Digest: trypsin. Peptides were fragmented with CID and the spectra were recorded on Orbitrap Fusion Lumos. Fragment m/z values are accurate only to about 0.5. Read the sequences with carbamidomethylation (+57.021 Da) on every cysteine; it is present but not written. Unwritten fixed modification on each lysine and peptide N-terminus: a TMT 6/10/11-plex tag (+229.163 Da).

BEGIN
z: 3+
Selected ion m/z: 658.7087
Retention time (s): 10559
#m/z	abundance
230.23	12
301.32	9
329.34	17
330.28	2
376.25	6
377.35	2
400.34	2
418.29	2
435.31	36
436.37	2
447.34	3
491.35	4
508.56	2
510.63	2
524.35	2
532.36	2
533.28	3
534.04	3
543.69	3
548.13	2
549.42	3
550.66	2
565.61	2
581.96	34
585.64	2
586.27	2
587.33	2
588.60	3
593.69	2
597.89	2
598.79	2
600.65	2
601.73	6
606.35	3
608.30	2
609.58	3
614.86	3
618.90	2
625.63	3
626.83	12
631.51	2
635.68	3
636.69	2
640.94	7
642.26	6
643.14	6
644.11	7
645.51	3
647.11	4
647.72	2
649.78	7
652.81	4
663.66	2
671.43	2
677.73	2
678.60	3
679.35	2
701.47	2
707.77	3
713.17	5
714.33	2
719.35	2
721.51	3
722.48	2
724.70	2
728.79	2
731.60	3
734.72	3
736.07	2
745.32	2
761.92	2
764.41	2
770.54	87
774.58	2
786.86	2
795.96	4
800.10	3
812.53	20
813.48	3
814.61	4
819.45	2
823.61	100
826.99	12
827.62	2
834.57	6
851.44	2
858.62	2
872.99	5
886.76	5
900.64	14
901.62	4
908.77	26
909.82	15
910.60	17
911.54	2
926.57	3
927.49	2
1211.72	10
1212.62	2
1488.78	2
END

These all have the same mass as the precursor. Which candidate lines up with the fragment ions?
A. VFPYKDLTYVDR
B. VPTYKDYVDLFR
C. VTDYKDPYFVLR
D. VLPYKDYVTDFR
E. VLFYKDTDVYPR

Which one? B, VPTYKDYVDLFR.

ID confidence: 99%
Labelled peaks:
301.32,a1
329.34,b1
435.31,y3
436.37,y3 M+1
532.36,y4-H2O
581.96,b6 2+
631.51,y5-H2O
663.66,b7 2+
713.17,b8 2+
770.54,b9 2+
812.53,y6
813.48,y6 M+1
823.61,y11 2+
826.99,b10 2+
900.64,b11 2+
910.60,y7-NH3
911.54,y7-NH3 M+1